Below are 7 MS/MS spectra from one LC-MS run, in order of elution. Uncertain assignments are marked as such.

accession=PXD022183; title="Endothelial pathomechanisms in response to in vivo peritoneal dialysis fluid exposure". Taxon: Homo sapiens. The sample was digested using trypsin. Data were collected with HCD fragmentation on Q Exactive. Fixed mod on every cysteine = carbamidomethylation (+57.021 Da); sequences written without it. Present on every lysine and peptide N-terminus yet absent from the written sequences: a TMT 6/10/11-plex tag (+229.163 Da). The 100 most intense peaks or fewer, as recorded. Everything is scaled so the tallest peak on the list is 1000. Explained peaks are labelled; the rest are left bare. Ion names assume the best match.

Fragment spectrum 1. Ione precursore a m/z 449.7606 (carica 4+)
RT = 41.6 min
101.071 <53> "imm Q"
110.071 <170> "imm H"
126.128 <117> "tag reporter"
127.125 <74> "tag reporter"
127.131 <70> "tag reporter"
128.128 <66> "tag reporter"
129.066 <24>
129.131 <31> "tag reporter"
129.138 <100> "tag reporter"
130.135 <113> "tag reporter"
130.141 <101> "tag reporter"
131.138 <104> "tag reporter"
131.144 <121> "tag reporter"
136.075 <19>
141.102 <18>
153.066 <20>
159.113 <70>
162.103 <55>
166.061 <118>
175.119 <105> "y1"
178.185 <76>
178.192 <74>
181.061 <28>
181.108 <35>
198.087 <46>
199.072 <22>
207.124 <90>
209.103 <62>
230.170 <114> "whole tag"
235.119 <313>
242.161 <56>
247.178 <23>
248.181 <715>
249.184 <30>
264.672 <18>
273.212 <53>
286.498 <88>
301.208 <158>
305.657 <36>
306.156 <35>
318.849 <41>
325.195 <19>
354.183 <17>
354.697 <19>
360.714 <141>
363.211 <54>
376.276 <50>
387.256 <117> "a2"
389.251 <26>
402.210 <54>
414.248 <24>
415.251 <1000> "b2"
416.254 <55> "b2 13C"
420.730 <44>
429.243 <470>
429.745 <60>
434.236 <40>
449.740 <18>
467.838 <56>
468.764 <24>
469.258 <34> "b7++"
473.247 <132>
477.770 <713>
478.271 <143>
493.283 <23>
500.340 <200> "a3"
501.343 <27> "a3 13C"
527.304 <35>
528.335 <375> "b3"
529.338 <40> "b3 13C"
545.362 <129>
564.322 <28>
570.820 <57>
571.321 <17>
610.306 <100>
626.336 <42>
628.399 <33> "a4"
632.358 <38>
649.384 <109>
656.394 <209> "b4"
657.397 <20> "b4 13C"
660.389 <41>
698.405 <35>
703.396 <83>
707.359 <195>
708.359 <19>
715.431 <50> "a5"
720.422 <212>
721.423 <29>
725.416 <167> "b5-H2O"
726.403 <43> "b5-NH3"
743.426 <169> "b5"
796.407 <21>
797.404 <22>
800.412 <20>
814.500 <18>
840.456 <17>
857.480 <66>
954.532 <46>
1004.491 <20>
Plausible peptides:
- GQLQSHGVQAREVR as its M+2 isotope 0.35

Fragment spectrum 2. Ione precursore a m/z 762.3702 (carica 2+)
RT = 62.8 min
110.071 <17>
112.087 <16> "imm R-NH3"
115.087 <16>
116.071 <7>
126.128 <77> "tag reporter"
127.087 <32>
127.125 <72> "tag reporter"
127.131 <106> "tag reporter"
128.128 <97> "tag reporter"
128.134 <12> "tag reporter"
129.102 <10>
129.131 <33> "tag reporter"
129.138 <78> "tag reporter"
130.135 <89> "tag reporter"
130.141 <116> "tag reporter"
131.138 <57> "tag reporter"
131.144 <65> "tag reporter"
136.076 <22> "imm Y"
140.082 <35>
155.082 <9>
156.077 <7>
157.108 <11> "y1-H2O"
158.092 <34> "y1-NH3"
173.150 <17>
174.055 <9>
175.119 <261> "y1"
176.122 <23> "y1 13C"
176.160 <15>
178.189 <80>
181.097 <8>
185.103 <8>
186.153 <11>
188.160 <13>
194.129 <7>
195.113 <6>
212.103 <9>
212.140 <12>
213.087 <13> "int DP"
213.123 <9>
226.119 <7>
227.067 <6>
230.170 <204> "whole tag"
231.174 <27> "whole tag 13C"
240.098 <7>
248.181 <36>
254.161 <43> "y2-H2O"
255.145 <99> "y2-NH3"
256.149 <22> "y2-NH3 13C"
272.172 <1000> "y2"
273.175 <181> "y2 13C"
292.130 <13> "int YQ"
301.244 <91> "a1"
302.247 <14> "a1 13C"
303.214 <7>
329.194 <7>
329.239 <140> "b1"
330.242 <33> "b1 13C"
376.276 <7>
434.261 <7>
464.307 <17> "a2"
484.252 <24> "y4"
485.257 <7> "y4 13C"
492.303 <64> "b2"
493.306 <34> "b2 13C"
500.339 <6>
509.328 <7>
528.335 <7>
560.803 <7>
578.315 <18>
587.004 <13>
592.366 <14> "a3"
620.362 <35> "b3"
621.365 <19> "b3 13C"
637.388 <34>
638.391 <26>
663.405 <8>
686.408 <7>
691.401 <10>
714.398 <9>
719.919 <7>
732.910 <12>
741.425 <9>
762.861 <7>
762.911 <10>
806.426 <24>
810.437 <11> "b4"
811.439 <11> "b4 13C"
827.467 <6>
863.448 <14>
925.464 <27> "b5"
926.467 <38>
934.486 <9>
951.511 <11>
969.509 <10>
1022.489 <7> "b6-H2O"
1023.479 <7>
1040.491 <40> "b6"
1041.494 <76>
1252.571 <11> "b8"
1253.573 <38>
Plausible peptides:
- VYQW(+3.99)DDPDPR 0.90
Modified residues: oxidation to kynurenine on W4
Elemental formula: C65[13C]4H99N16[15N]O22
Share of listed intensity explained: 80%
Source protein: Fatty acid synthase (FASN, P49327)
Organism: Homo sapiens

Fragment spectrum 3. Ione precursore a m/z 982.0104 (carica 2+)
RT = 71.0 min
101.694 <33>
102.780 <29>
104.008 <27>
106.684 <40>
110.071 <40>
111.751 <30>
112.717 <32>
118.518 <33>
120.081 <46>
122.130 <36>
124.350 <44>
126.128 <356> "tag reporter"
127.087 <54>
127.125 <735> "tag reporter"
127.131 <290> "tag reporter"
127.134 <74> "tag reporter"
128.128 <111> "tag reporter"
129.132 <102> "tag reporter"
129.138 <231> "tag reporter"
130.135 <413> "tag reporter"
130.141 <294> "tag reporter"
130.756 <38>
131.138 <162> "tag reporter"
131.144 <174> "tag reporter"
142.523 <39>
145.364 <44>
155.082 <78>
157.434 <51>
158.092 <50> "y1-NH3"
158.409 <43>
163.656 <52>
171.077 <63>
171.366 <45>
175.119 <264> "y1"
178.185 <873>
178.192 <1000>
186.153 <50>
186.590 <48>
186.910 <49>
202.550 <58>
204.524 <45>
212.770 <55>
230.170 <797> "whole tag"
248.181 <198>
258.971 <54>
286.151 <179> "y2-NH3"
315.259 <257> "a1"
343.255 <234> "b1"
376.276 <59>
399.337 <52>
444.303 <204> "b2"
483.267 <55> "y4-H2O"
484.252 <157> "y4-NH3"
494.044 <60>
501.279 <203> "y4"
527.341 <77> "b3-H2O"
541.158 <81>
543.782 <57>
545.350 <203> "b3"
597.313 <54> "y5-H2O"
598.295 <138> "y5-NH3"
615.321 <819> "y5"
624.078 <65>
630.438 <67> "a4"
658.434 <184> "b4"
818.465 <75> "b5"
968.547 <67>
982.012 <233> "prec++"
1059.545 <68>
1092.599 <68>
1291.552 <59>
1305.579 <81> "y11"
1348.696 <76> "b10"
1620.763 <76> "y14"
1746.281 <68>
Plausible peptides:
- LTTLCNTSLDNPTQR 0.99
Modified residues: only the fixed ones
Elemental formula: C78[13C]4H140N23[15N]O29S
Share of listed intensity explained: 65%
Source protein: ATP synthase mitochondrial F1 complex assembly factor 2 (ATPAF2, Q8N5M1)
Organism: Homo sapiens

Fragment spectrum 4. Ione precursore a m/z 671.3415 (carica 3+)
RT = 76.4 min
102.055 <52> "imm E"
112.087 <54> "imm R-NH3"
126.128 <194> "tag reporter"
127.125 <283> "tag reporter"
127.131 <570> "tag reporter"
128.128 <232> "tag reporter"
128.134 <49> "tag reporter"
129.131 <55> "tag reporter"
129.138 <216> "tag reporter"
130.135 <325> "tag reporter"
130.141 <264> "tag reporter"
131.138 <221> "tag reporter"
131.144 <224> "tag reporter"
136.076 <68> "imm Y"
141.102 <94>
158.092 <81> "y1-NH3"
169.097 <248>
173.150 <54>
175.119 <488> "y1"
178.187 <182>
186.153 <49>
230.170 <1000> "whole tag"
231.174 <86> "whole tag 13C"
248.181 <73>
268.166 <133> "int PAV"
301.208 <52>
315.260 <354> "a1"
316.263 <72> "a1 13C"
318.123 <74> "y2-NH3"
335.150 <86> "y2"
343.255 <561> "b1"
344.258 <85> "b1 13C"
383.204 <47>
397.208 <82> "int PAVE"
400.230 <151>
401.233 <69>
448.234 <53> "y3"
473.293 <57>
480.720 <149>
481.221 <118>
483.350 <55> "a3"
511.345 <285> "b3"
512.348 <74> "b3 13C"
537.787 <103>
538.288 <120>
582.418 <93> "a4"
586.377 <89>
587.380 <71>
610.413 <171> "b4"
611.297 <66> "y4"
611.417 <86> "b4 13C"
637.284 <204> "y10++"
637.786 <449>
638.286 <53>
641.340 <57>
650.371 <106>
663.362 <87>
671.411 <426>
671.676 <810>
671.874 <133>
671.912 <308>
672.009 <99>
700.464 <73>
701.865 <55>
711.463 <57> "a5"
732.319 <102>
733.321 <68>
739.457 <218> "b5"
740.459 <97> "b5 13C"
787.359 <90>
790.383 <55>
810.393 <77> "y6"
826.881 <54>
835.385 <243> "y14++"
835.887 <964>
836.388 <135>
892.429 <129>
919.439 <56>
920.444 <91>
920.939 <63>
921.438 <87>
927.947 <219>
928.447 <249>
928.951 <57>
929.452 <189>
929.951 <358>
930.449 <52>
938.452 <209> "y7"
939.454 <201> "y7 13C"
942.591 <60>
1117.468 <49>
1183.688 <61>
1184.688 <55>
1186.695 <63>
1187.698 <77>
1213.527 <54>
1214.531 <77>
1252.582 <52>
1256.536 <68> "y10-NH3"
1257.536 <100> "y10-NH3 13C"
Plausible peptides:
- LPAVEPTDQAQYLCR + a sodium ion in place of a proton (+21.982 Da) (site open) 0.90
Source protein: Basement membrane-specific heparan sulfate proteoglycan core protein (HSPG2, P98160)
Organism: Homo sapiens

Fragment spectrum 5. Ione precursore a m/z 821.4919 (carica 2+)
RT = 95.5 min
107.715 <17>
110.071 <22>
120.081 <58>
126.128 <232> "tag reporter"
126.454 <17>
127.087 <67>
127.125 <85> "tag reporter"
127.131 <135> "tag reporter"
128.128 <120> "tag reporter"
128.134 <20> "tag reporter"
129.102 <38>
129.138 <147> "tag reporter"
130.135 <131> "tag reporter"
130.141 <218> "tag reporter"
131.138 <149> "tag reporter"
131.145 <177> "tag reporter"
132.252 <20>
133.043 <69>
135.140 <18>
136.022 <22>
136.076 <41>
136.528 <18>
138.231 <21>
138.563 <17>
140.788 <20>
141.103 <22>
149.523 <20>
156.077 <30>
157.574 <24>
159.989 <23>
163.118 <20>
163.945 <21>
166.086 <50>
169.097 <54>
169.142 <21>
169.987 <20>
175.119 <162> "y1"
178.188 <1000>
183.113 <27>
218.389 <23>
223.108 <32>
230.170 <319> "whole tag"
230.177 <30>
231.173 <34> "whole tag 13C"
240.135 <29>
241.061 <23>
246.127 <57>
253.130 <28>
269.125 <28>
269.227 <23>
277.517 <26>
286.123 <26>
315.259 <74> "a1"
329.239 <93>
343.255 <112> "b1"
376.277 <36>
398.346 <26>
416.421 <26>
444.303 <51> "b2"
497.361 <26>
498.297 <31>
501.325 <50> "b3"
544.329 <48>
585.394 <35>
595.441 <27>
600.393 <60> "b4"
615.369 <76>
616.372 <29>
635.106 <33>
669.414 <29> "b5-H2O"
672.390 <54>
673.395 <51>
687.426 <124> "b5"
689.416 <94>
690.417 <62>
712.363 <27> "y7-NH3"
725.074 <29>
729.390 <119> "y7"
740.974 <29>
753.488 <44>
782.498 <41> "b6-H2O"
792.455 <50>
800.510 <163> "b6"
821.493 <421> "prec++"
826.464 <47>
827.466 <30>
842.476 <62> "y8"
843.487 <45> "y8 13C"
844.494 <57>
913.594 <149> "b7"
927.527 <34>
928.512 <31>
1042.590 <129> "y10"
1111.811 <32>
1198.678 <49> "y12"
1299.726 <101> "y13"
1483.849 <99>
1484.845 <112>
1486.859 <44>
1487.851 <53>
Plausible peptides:
- LTGVSLLPAVSAER 0.99
Modified residues: only the fixed ones
Elemental formula: C70[13C]4H129N18[15N]O22
Share of listed intensity explained: 51%
Source protein: Mas-related G-protein coupled receptor member F (MRGPRF, Q96AM1)
Organism: Homo sapiens

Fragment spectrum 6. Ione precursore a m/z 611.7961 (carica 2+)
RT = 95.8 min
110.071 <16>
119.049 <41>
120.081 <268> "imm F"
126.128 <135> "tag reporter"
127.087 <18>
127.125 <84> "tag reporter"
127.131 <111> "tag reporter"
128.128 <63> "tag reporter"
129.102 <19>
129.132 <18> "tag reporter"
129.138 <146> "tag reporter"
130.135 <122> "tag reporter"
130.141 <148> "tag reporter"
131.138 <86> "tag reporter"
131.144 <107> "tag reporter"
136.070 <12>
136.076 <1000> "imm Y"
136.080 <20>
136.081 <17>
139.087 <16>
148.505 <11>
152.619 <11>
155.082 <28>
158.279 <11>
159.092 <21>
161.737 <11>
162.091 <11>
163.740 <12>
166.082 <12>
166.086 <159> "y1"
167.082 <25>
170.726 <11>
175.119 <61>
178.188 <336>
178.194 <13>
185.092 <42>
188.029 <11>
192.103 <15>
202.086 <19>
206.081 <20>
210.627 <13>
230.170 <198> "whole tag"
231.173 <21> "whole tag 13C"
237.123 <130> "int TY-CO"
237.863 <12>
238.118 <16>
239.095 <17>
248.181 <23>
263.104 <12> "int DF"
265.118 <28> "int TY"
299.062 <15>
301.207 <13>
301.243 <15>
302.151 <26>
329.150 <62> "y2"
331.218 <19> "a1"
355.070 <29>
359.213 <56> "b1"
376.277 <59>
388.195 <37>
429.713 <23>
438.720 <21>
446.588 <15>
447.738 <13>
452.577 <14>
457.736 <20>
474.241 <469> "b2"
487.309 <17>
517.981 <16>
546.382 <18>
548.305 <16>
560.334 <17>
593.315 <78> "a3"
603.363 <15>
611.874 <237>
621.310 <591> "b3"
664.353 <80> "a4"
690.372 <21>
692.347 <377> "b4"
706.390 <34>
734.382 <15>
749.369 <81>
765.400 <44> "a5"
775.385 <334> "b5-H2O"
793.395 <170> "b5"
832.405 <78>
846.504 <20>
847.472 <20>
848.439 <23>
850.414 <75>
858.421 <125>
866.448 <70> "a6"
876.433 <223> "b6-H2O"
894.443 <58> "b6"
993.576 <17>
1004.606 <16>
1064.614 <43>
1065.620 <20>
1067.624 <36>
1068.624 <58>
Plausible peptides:
- EDFATTYF 0.99
Modified residues: only the fixed ones
Elemental formula: C55[13C]4H80N9[15N]O18
Share of listed intensity explained: 71%
Source protein: Podocan (PODN, Q7Z5L7)
Organism: Homo sapiens

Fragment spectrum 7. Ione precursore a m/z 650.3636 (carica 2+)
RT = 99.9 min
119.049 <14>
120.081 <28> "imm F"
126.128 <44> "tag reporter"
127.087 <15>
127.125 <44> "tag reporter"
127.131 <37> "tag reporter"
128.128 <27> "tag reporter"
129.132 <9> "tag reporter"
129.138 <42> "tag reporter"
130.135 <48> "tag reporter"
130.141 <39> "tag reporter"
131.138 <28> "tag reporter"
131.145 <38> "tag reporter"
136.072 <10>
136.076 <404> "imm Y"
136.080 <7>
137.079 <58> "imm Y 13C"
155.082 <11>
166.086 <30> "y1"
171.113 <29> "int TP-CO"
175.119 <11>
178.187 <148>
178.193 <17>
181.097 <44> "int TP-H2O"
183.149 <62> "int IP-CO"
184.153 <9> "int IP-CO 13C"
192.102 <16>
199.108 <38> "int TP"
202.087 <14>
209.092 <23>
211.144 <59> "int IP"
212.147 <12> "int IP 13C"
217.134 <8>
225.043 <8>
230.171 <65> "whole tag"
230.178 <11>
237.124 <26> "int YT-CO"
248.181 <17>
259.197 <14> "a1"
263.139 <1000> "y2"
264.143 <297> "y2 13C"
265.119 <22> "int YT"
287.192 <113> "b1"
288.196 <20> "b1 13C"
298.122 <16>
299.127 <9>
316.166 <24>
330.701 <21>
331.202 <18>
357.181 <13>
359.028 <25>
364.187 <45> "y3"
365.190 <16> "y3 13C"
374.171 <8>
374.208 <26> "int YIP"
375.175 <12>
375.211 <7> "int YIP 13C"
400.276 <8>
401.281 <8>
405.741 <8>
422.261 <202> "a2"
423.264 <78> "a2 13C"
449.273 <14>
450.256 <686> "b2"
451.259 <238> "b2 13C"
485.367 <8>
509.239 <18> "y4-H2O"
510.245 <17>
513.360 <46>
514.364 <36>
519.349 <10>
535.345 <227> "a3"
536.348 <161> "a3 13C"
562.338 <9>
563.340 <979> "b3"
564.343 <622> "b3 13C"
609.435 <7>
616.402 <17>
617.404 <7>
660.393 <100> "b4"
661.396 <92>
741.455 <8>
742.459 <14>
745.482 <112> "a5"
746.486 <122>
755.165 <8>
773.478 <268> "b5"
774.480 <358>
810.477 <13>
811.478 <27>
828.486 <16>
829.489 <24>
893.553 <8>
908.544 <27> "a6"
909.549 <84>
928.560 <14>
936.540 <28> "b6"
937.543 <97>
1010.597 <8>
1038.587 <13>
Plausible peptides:
- GYIPIYTPF 0.99
Modified residues: only the fixed ones
Elemental formula: C63[13C]4H95N10[15N]O15
Share of listed intensity explained: 81%
Source protein: Serine--tRNA ligase, cytoplasmic (SARS1, P49591)
Organism: Homo sapiens